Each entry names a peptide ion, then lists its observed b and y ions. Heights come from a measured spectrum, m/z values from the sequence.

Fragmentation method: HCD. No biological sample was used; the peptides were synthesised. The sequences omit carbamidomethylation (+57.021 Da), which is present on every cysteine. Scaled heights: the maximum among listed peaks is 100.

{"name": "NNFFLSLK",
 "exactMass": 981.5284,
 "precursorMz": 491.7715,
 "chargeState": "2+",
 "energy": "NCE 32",
 "mz_array": [147.113, 229.093, 260.197, 347.229, 376.162, 377.729, 460.313, 607.381, 754.450, 868.493],
 "intensity_array": [49, 54, 27, 71, 20, 5, 77, 100, 68, 12],
 "label": ["y1", "b2", "y2", "y3", "b3", "y6 2+", "y4", "y5", "y6", "y7"]}

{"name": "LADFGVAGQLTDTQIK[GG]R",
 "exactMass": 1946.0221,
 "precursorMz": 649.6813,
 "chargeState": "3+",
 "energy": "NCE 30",
 "mz_array": [175.119, 185.128, 300.155, 380.227, 417.257, 488.265, 504.245, 530.341, 544.807, 603.314, 637.347, 658.399, 672.865, 674.351, 722.399, 750.910, 759.447, 824.444, 859.431, 874.474, 881.958, 917.476, 972.515, 975.522, 1088.606, 1216.664, 1273.686, 1344.723],
 "intensity_array": [20, 51, 61, 3, 30, 7, 7, 27, 6, 13, 13, 26, 27, 7, 11, 26, 45, 11, 15, 63, 14, 7, 3, 100, 51, 8, 26, 21],
 "label": ["y1", "b2", "b3", "y5 2+", "y2", "y7 2+", "b5", "y3", "y8 2+", "b6", "y10 2+", "y4", "y11 2+", "b7", "y12 2+", "y13 2+", "y5", "y14 2+", "b9", "y6", "y15 2+", "y16 2+", "b10", "y7", "y8", "y9", "y10", "y11"]}

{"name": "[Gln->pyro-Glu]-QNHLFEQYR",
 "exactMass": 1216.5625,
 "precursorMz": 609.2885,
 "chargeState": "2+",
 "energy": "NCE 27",
 "mz_array": [175.119, 338.182, 363.141, 466.241, 476.225, 496.751, 553.773, 595.283, 623.294, 742.352, 752.336, 855.436, 880.395, 992.495, 1043.458],
 "intensity_array": [10, 8, 69, 19, 46, 27, 1, 43, 19, 100, 10, 39, 6, 2, 3],
 "label": ["y1", "y2", "b3", "y3", "b4", "y7 2+", "y8 2+", "y4", "b5", "y5", "b6", "y6", "b7", "y7", "b8"]}

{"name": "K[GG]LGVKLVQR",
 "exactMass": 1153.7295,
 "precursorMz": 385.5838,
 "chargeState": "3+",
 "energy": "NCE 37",
 "mz_array": [175.119, 303.178, 322.216, 356.229, 400.261, 402.246, 456.803, 515.330, 640.414, 643.425, 742.493, 799.515, 912.599],
 "intensity_array": [54, 57, 4, 4, 4, 100, 5, 100, 3, 12, 3, 16, 6],
 "label": ["y1", "y2", "y5 2+", "b2", "y7 2+", "y3", "y8 2+", "y4", "b5", "y5", "y6", "y7", "y8"]}

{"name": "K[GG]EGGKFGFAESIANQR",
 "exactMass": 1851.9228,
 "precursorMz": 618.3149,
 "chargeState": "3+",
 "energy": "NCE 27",
 "mz_array": [175.119, 301.174, 303.178, 344.690, 372.188, 381.201, 409.212, 409.711, 417.220, 429.209, 444.730, 483.246, 486.231, 488.258, 518.265, 518.764, 583.285, 601.342, 614.326, 626.801, 683.344, 684.357, 688.374, 712.868, 718.862, 741.378, 761.394, 805.900, 817.416, 818.416, 888.453, 965.484, 1035.522, 1036.521, 1092.543, 1165.564, 1239.612, 1252.596],
 "intensity_array": [4, 4, 5, 4, 29, 3, 3, 3, 27, 4, 4, 12, 2, 100, 3, 19, 26, 40, 7, 29, 12, 6, 85, 5, 8, 91, 6, 29, 56, 27, 38, 8, 6, 11, 12, 5, 6, 4],
 "label": ["y1", "y5 2+", "y2", "y6 2+", "b2", "b6 2+", "y7 2+", "b7 2+", "y3", "b3", "y8 2+", "b8 2+", "b4", "y4", "y9 2+", "b9 2+", "b10 2+", "y5", "b5", "b11 2+", "b12 2+", "y12 2+", "y6", "y13 2+", "b13 2+", "y14 2+", "b6", "y15 2+", "y7", "b7", "y8", "b8", "y9", "b9", "y10", "b10", "y11", "b11"]}

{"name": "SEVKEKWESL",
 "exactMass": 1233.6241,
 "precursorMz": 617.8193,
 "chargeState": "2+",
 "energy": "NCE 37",
 "mz_array": [132.102, 217.082, 219.134, 444.235, 460.248, 508.756, 509.782, 534.256, 552.272, 573.288, 662.351, 791.393, 887.462, 919.488, 1016.505, 1018.557, 1103.537],
 "intensity_array": [25, 100, 32, 20, 7, 5, 2, 3, 2, 21, 13, 12, 9, 19, 4, 6, 1],
 "label": ["y1", "b2", "y2", "b7 2+", "y7 2+", "b8 2+", "y8 2+", "y4", "b9 2+", "b5", "y5", "y6", "b7", "y7", "b8", "y8", "b9"]}

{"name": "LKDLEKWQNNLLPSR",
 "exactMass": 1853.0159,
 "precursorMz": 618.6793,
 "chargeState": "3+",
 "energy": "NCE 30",
 "mz_array": [175.119, 180.106, 242.186, 357.213, 359.204, 472.288, 585.372, 628.349, 635.333, 691.875, 692.870, 699.415, 748.417, 749.412, 806.926, 813.458, 870.973, 941.516, 1127.596, 1255.691],
 "intensity_array": [5, 2, 20, 12, 79, 41, 15, 21, 8, 9, 15, 13, 4, 17, 100, 30, 12, 18, 13, 5],
 "label": ["y1", "y3 2+", "b2", "b3", "y3", "y4", "y5", "y10 2+", "b10 2+", "b11 2+", "y11 2+", "y6", "b12 2+", "y12 2+", "y13 2+", "y7", "y14 2+", "y8", "y9", "y10"]}

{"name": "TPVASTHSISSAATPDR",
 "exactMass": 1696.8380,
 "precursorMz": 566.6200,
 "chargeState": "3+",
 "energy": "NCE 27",
 "mz_array": [175.119, 199.108, 244.627, 298.176, 347.680, 369.213, 387.199, 391.196, 447.738, 488.246, 491.254, 534.770, 559.283, 570.288, 571.283, 605.807, 621.807, 630.321, 665.323, 694.352, 700.842, 717.353, 750.376, 781.384, 798.902, 804.385, 917.469, 1004.501],
 "intensity_array": [19, 39, 7, 20, 6, 8, 37, 54, 24, 48, 22, 21, 63, 18, 24, 11, 8, 35, 34, 10, 60, 48, 100, 9, 23, 90, 18, 16],
 "label": ["y1", "b2", "y4 2+", "b3", "b7 2+", "b4", "y3", "b8 2+", "b9 2+", "y4", "b10 2+", "b11 2+", "y5", "b12 2+", "y11 2+", "b13 2+", "y12 2+", "y6", "y13 2+", "b7", "y14 2+", "y7", "y15 2+", "b8", "y16 2+", "y8", "y9", "y10"]}

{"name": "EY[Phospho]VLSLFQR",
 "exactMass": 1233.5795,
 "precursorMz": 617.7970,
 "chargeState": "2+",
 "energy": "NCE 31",
 "mz_array": [175.119, 303.178, 373.080, 450.246, 472.148, 563.330, 585.232, 650.362, 763.446, 862.515, 1105.544],
 "intensity_array": [9, 10, 20, 37, 15, 30, 2, 100, 60, 29, 3],
 "label": ["y1", "y2", "b2", "y3", "b3", "y4", "b4", "y5", "y6", "y7", "y8"]}

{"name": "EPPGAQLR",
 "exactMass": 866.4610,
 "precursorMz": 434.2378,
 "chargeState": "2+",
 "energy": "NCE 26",
 "mz_array": [175.119, 227.103, 288.203, 321.190, 369.716, 416.262, 487.299, 544.320, 641.373],
 "intensity_array": [5, 3, 6, 97, 9, 11, 8, 27, 100],
 "label": ["y1", "b2", "y2", "y6 2+", "y7 2+", "y3", "y4", "y5", "y6"]}

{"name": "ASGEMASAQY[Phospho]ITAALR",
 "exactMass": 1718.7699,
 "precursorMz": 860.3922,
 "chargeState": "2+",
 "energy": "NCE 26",
 "mz_array": [159.076, 175.119, 288.203, 345.140, 359.240, 430.277, 476.181, 531.325, 543.771, 547.218, 587.287, 622.805, 634.250, 644.409, 688.326, 705.287, 752.847, 781.358, 833.346, 887.439, 1015.497, 1076.375, 1086.534, 1173.566, 1189.459, 1244.604, 1361.544, 1375.644, 1432.581],
 "intensity_array": [1, 11, 9, 20, 18, 13, 19, 24, 2, 17, 5, 5, 8, 18, 19, 8, 2, 6, 5, 27, 26, 6, 50, 100, 5, 53, 2, 16, 1],
 "label": ["b2", "y1", "y2", "b4", "y3", "y4", "b5", "y5", "y9 2+", "b6", "y10 2+", "y11 2+", "b7", "y6", "y12 2+", "b8", "y13 2+", "y14 2+", "b9", "y7", "y8", "b10", "y9", "y10", "b11", "y11", "b13", "y12", "b14"]}

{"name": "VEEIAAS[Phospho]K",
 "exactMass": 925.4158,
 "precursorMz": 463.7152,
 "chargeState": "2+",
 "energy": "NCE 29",
 "mz_array": [147.113, 229.118, 358.161, 456.185, 569.269, 698.312, 827.355],
 "intensity_array": [19, 100, 25, 14, 10, 22, 14],
 "label": ["y1", "b2", "b3", "y4", "y5", "y6", "y7"]}

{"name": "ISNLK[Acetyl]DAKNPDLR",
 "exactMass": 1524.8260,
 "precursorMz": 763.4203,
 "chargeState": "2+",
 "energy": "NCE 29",
 "mz_array": [175.119, 288.203, 315.166, 428.250, 500.283, 549.799, 598.356, 606.341, 614.326, 663.362, 706.878, 713.383, 742.421, 784.420, 813.458, 912.515, 928.485, 1026.558, 1098.590, 1211.674, 1238.638, 1325.717],
 "intensity_array": [10, 100, 23, 8, 32, 14, 9, 18, 27, 29, 43, 7, 16, 7, 24, 7, 48, 21, 36, 7, 38, 3],
 "label": ["y1", "y2", "b3", "b4", "y4", "y9 2+", "b5", "y10 2+", "y5", "y11 2+", "y12 2+", "b6", "y6", "b7", "y7", "b8", "y8", "b9", "y9", "y10", "b11", "y11"]}

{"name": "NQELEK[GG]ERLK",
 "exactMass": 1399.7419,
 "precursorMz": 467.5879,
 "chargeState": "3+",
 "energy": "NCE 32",
 "mz_array": [147.113, 243.109, 260.197, 273.174, 372.151, 394.243, 416.298, 458.764, 515.306, 545.341, 579.828, 643.857, 787.478, 916.521, 1029.605],
 "intensity_array": [24, 16, 7, 5, 7, 20, 21, 28, 100, 35, 74, 19, 32, 26, 9],
 "label": ["y1", "b2", "y2", "y4 2+", "b3", "y5 2+", "y3", "y6 2+", "y7 2+", "y4", "y8 2+", "y9 2+", "y5", "y6", "y7"]}